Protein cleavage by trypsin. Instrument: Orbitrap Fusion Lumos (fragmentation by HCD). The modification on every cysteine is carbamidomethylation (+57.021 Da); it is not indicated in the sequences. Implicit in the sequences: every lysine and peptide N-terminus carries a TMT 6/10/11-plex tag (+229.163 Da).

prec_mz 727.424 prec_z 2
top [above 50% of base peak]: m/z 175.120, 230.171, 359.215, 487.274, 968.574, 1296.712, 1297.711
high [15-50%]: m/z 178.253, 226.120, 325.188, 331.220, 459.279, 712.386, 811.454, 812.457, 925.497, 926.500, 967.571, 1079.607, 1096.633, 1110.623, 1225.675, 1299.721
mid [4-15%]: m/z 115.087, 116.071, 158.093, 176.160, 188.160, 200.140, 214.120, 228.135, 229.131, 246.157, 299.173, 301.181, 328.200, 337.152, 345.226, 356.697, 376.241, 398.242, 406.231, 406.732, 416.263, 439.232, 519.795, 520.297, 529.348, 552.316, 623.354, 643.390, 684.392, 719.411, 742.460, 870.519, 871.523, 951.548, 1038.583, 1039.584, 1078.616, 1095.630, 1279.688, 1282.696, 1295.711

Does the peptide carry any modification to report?
No, none to report.

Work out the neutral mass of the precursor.
1452.833 Da, obtained as 2 × (m/z − 1.00728).

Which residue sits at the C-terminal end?
Residue: arginine (R).

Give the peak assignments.
175.120 = y1; 246.157 = y2; 345.226 = y3; 416.263 = y4; 529.348 = y5; 643.390 = y6; 742.460 = y7; 870.519 = y8; 967.571 = y9; 1095.630 = y10; 359.215 = b1; 487.274 = b2; 712.386 = b4; 811.454 = b5; 925.497 = b6; 1038.583 = b7; 158.093 = y1-NH3; 229.131 = y2-NH3; 328.200 = y3-NH3; 331.220 = a1; 459.279 = a2; 684.392 = a4; 299.173 = int NLA; 325.188 = int PQV; 398.242 = int VNLA; 439.232 = int PQVN; 552.316 = int PQVNL; 623.354 = int PQVNLA; 230.171 = cleaved tag

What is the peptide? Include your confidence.
EQPQVNLAVAR - firm